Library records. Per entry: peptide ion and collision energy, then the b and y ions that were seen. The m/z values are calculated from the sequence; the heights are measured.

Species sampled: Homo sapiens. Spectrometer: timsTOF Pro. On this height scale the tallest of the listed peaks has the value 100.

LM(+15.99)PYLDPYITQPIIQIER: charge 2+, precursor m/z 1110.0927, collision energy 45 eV
261.127 = 100 "b2"
304.162 = 44 "y2"
358.180 = 48 "b3"
417.246 = 46 "y3"
521.243 = 39 "b4"
545.304 = 61 "y4"
634.327 = 54 "b5"
658.388 = 43 "y5"
749.354 = 92 "b6"
771.472 = 30 "y6"
846.407 = 11 "b7"
868.525 = 98 "y7"
996.584 = 17 "y8"
1009.470 = 33 "b8"
1097.631 = 45 "y9"
1122.554 = 21 "b9"
1223.602 = 38 "b10"
1351.660 = 8 "b11"
1373.779 = 37 "y11"
1470.832 = 34 "y12"
1561.797 = 11 "b13"
1585.858 = 40 "y13"

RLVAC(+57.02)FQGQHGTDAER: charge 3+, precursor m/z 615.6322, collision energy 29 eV
296.140 = 32 "y5++"
300.668 = 35 "b5++"
369.261 = 12 "b3"
374.202 = 14 "b6++"
375.199 = 90 "y3"
393.180 = 54 "y7++"
438.231 = 28 "b7++"
440.298 = 39 "b4"
466.742 = 41 "b8++"
485.720 = 33 "y9++"
490.226 = 12 "y4"
530.771 = 37 "b9++"
591.273 = 38 "y5"
599.301 = 66 "b10++"
600.329 = 100 "b5"
627.812 = 31 "b11++"
648.295 = 84 "y6"
678.336 = 38 "b12++"
735.849 = 25 "b13++"
738.818 = 19 "y13++"
747.397 = 27 "b6"
771.368 = 23 "b14++"
785.354 = 50 "y7"
788.352 = 4 "y14++"
835.889 = 27 "b15++"
844.894 = 12 "y15++"
875.456 = 43 "b7"
913.412 = 19 "y8"
932.477 = 10 "b8"
970.434 = 45 "y9"
1060.536 = 41 "b9"
1245.561 = 18 "y11"

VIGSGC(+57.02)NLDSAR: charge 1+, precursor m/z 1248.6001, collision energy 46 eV
333.188 = 70 "y3"
448.215 = 100 "y4"
561.299 = 72 "y5"
835.373 = 77 "y7"
916.419 = 55 "b9"

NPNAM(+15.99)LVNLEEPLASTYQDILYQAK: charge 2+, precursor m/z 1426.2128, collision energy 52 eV
509.272 = 73 "y4"
544.218 = 48 "b5"
622.356 = 100 "y5"
657.302 = 90 "b6"
735.440 = 82 "y6"
756.371 = 95 "b7"
870.414 = 38 "b8"
983.498 = 98 "b9"
1112.541 = 63 "b10"
1241.583 = 33 "b11"
1329.668 = 43 "y11"
1400.706 = 65 "y12"
1451.720 = 63 "b13"
1522.757 = 35 "b14"

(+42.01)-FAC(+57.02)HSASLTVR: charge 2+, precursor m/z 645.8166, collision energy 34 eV
261.123 = 30 "b2"
375.235 = 43 "y3"
421.154 = 14 "b3"
488.319 = 12 "y4"
558.213 = 13 "b4"
575.351 = 39 "y5"
645.245 = 48 "b5"
646.388 = 43 "y6"
716.282 = 15 "b6"
733.420 = 100 "y7"
803.314 = 6 "b7"
870.479 = 51 "y8"
916.398 = 13 "b8"
1017.446 = 13 "b9"
1030.510 = 23 "y9"
1101.547 = 12 "y10"

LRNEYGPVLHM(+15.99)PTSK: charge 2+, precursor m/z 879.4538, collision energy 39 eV
432.245 = 100 "y4"
513.278 = 50 "b4"
579.281 = 40 "y5"
716.340 = 53 "y6"
829.424 = 24 "y7"
830.416 = 82 "b7"
929.484 = 23 "b8"
1042.568 = 24 "b9"
1082.566 = 64 "y10"
1326.662 = 12 "b11"

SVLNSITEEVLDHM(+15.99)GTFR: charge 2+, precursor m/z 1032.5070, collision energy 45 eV
300.192 = 57 "b3"
414.235 = 60 "b4"
480.257 = 58 "y4"
501.267 = 42 "b5"
614.351 = 59 "b6"
627.292 = 40 "y5"
715.398 = 12 "b7"
764.351 = 100 "y6"
844.441 = 63 "b8"
879.378 = 33 "y7"
973.484 = 79 "b9"
992.462 = 59 "y8"
1072.552 = 31 "b10"
1091.530 = 55 "y9"
1220.573 = 47 "y10"
1300.663 = 42 "b12"
1349.615 = 22 "y11"
1437.722 = 11 "b13"
1450.663 = 57 "y12"